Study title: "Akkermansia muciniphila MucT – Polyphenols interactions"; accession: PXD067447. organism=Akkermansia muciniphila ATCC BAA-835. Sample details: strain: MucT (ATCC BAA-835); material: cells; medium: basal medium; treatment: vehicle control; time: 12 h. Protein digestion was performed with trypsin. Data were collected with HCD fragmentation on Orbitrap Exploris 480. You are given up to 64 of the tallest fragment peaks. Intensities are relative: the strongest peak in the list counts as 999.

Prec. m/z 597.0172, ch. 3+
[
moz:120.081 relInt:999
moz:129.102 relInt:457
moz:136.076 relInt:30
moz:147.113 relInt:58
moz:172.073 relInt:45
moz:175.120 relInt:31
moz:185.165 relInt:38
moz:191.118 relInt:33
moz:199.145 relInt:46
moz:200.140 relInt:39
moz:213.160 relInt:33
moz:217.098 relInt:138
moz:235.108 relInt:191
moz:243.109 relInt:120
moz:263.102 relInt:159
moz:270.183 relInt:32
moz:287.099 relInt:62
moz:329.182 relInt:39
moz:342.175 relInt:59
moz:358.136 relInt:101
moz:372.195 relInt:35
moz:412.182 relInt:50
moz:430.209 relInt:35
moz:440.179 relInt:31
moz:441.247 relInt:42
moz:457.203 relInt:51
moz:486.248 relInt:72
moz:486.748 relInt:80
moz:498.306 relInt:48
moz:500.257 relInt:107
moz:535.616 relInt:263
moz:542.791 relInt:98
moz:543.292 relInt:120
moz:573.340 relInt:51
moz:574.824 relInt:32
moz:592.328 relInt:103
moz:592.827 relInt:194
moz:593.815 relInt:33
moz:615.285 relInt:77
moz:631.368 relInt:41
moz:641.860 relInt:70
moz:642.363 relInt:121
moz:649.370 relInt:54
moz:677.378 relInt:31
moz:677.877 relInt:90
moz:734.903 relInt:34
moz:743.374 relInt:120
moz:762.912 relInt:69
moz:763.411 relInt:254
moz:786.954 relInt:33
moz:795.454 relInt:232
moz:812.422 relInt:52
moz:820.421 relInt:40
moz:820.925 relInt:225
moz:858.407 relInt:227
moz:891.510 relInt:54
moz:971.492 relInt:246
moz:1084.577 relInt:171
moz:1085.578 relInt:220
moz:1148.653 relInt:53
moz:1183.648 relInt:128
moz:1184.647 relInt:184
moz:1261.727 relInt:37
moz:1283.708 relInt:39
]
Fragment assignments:
- b3-H2O^2, 120.081
- y1-H2O, 129.102
- y1, 147.113
- b2, 200.140
- int GGTI, 329.182
- y17^3, 573.340
- y11^2, 574.824
- y12^2, 631.368
- y6, 649.370
- y16-NH3^2, 786.954
- y16^2, 795.454
- y8, 891.510
- y11, 1148.653
- y12, 1261.727
Possible sequences:
1. AKGGTILGTVNKGNFAIK, probability 90%
Modifications: none
Formula: C80H137N23O23
Error: +2.2 ppm
Share of listed intensity explained: 31%
Taxon: Akkermansia muciniphila
Precursor neutral mass: 1788.030 Da
Order not shown by the fragments: G3-I6, G8-V10, N11-K12, G13-I17
Further peaks fit a co-eluting peptide: FDGNAVVIIDKDNNPR (3+, m/z 596.31): y1 175.120, b2 263.102, y4 500.257, y5 615.285, y7 858.407, y8 971.492, y9 1084.577, y10 1183.648